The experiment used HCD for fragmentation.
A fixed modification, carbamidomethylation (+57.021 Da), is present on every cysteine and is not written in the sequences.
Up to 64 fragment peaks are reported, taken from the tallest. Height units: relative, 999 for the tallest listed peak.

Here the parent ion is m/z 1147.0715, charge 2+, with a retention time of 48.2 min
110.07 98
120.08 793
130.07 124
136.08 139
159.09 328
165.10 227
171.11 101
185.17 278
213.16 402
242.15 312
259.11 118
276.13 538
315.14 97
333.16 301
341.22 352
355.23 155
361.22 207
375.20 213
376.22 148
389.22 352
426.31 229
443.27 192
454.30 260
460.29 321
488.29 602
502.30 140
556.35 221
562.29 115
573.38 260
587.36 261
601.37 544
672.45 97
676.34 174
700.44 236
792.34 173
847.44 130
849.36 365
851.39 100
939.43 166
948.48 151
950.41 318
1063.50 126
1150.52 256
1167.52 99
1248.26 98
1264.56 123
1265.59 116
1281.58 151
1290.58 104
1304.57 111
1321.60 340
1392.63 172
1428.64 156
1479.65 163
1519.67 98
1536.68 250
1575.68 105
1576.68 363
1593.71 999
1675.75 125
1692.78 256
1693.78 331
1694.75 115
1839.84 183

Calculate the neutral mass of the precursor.
With 1.00728 as the proton mass, (m/z − 1.00728) × 2 = 2292.128 Da.

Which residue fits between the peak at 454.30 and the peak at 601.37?
They sit 147.07 apart, and that matches phenylalanine (F) (residue mass 147.07).

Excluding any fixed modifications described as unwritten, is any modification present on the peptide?
None to report.

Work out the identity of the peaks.
792.34 y6
849.36 y7 +G
950.41 y8 +T
1063.50 y9 +L
1150.52 y10 +S
1264.56 y11 +N
1321.60 y12 +G
1392.63 y13 +A
1479.65 y14 +S
1536.68 y15 +G
1593.71 y16 +G
1692.78 y17 +V
1839.84 y18 +F
213.16 b2 +LV
454.30 b5 +LGA
601.37 b6 +F
700.44 b7 +V
1304.57 y12-17
1519.67 y15-17
1575.68 y16-18
1576.68 y16-17
1675.75 y17-17
185.17 a2
426.31 a5
573.38 a6
672.45 a7
171.11 LG internal
242.15 LGA internal
276.13 GAF internal
341.22 VLGA internal
375.20 GAFV internal
389.22 LGAF internal
110.07 immonium H
120.08 immonium F
1693.78 y17 13C

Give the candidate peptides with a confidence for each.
{"LVLGAFVGGSAGNSLTGHNNNFF": 0.99}

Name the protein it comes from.
Ficolin-1 (FCN1, O00602), residues 234 to 256.

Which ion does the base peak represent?
At m/z 1593.71: y16, corresponding to the last 16 residues (GGSAGNSLTGHNNNFF), charge 1+.

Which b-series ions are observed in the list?
b2, b5, b6 and b7.